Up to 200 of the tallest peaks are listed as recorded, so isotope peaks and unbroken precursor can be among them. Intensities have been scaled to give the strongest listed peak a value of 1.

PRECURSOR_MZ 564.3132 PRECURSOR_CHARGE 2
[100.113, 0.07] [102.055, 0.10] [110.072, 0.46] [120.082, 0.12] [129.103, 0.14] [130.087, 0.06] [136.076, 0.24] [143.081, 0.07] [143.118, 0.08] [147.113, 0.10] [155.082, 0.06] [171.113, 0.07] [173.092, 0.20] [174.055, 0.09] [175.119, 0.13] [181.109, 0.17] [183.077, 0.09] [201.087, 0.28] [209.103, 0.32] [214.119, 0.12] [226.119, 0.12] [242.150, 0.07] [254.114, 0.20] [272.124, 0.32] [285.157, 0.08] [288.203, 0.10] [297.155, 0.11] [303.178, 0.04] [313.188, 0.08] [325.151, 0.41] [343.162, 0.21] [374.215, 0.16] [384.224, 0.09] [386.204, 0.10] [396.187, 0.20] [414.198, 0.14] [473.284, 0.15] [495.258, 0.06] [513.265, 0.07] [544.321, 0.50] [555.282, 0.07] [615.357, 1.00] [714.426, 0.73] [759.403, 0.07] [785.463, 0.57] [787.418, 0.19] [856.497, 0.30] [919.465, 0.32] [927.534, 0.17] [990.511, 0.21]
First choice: EAAAAVAAVAAGR (0.99)
Chemical formula: C47H82N16O16; Monoisotopic mass: 1126.6095 Da; Precursor mass error: +2.1 ppm; Matched intensity: 68%; Species: Mus musculus; Order not shown by the fragments: E1-A2, A11-G12
Explained peaks: [(102.055, "a1+"), (143.081, "int. AA"), (143.118, "int. AV-CO"), (171.113, "int. AV"), (173.092, "a2+"), (175.119, "y1+"), (183.077, "b2-H2O+"), (201.087, "b2+"), (214.119, "int. AAA"), (242.150, "int. AAV"), (254.114, "b3-H2O+"), (272.124, "b3+"), (285.157, "int. AAAA"), (303.178, "y3+"), (313.188, "int. AAAV"), (325.151, "b4-H2O+"), (343.162, "b4+"), (374.215, "y4+"), (386.204, "a5+"), (396.187, "b5-H2O+"), (414.198, "b5+"), (473.284, "y5+"), (495.258, "b6-H2O+"), (513.265, "b6+"), (544.321, "y6+"), (615.357, "y7+"), (714.426, "y8+"), (785.463, "y9+"), (856.497, "y10+"), (927.534, "y11+")]

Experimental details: In terms of species, the sample is from Mus musculus. Protein digestion was performed with trypsin. The measurements were made on Q Exactive.